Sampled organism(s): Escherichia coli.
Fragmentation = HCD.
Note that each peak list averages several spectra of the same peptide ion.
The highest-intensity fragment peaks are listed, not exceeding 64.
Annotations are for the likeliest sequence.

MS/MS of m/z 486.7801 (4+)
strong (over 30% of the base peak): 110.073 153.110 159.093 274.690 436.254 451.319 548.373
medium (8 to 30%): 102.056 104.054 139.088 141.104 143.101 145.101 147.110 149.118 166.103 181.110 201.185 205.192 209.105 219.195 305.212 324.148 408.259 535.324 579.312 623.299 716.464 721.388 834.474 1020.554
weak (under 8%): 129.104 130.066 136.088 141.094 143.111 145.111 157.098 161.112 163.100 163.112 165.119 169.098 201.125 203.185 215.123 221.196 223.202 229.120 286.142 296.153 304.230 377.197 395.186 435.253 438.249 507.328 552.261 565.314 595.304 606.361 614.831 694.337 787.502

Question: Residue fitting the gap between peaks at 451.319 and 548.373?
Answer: Subtraction gives 97.054, which matches the residue mass of proline (P) (97.053).

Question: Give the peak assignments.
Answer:
- y1 +K(+304.21), 451.32
- y2 +P, 548.37
- y2++, 274.69
- y4 +PA, 716.46
- y5 +A, 787.50
- b1 +(+304.21)-M, 436.25
- b2 +V, 535.32
- b3 +A, 606.36
- b4 +D, 721.39
- b5 +L, 834.47
- b6 +W, 1020.55
- b7++ +H, 579.31
- b8++ +A, 614.83
- a1, 408.26
- a2, 507.33
- internal AP-CO, 141.10
- internal AP, 169.10
- internal HA-CO, 181.11
- internal DL-CO, 201.13
- internal HA, 209.11
- internal DL, 229.12
- internal VAD, 286.14
- internal WH-CO, 296.15
- internal WH, 324.15
- internal HAPA, 377.20
- internal WHA, 395.19
- internal DLWH, 552.26
- immonium M, 104.05
- immonium H, 110.07
- immonium W, 159.09
- intact tag, 305.21

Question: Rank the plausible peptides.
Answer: (+304.21)-MVADLWHAPAPK(+304.21), 99%

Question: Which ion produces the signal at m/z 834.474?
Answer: m/z 834.474 is due to b5, that is, the first 5 residues (MVADL), charge 1+.

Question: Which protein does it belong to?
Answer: Glutamate decarboxylase alpha (gadA, P69908), residues 103 to 114; number of other genes with the same peptide: 1.

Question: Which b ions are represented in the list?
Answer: b1, b2, b3, b4, b5, b6, b7 and b8.

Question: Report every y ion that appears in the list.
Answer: y1, y2, y4 and y5.